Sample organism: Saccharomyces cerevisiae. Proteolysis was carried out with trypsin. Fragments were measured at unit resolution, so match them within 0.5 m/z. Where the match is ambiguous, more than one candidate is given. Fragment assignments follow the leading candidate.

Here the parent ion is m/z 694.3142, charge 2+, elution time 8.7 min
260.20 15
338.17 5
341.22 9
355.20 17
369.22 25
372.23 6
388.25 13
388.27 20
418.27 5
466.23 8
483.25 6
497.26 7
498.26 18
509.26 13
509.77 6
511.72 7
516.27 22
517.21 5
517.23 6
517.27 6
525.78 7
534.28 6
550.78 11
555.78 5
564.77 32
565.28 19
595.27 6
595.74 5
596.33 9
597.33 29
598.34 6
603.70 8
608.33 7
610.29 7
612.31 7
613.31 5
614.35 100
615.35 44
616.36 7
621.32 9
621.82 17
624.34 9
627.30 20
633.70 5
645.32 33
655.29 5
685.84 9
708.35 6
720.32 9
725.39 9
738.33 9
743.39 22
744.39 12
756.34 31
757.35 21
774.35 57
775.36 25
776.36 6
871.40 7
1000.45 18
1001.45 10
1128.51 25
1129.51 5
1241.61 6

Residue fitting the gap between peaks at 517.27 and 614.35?
The residue mass of proline (P) is 97.05, which matches the gap of 97.08.

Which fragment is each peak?
260.20 → y2 +LQ
388.27 → y3 +Q
517.27 → y4 +E
614.35 → y5 +P
743.39 → y6 +E
1001.45 → y8 +EE
516.27 → b4
645.32 → b5 +E
774.35 → b6 +E
871.40 → b7 +P
1000.45 → b8 +E
1128.51 → b9 +Q
564.77 → b9++
596.33 → y5-H2O
597.33 → y5-NH3
725.39 → y6-H2O
369.22 → b3-H2O
498.26 → b4-H2O
627.30 → b5-H2O
756.34 → b6-H2O
598.34 → y5-NH3 M+1
615.35 → y5 M+1
744.39 → y6 M+1
775.36 → b6 M+1
1129.51 → b9 M+1

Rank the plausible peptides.
EKEEEEPEQLQ
Reliability: 0.98

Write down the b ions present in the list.
b4, b5, b6, b7, b8 and b9.

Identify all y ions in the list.
y2, y3, y4, y5, y6 and y8.

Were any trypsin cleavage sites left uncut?
missed=1; after K2.